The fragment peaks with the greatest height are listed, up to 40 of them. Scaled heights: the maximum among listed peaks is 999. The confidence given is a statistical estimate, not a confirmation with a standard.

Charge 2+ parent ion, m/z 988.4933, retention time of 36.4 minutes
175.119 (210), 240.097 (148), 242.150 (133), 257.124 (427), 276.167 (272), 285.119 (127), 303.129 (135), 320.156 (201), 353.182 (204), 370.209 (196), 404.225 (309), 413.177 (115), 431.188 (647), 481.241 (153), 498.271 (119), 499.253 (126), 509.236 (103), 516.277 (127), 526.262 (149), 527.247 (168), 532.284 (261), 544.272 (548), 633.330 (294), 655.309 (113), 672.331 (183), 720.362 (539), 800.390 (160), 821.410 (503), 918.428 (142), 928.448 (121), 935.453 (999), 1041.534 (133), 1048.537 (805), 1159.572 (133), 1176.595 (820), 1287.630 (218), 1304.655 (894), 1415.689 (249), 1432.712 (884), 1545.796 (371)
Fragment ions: 175.119 = y1 +R; 276.167 = y2 +T; 404.225 = y3 +Q; 532.284 = y4 +Q; 633.330 = y5 +T; 720.362 = y6 +S; 821.410 = y7 +T; 935.453 = y8 +N; 1048.537 = y9 +L; 1176.595 = y10 +Q; 1304.655 = y11 +Q; 1432.712 = y12 +Q; 1545.796 = y13 +L; 303.129 = b3 +SSQ; 431.188 = b4 +Q; 544.272 = b5 +L; 672.331 = b6 +Q; 800.390 = b7 +Q; 928.448 = b8 +Q; 1041.534 = b9 +L; 918.428 = y8-NH3; 1159.572 = y10-NH3; 1287.630 = y11-NH3; 1415.689 = y12-NH3; 285.119 = b3-H2O; 413.177 = b4-H2O; 526.262 = b5-H2O; 527.247 = b5-NH3; 655.309 = b6-NH3; 516.277 = a5; 242.150 = int QL; 257.124 = int QQ; 370.209 = int QQL; 498.271 = int QQLQ
Proposed sequence: SSQQLQQQLNTSTQQTR - 99%
Modified residues: none
Precursor error: +0.1 ppm
Backbone bonds with an ion: 14 of 16
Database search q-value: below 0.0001
Source protein: Ankyrin repeat domain-containing protein 11 (Ankrd11, E9Q4F7)
Measured neutral mass: 1974.972 Da
Order taken from the database: S1-Q3

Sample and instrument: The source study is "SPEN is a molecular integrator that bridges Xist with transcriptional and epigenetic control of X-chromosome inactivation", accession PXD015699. The biological source of the sample is Mus musculus. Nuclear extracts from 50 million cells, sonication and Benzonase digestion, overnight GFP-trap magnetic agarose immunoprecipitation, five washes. The sample: material: nuclear extract; extract: GFP-trap immunoprecipitate. Proteolysis: trypsin. Instrument used: Q Exactive HF-X. Fragmentation used: HCD.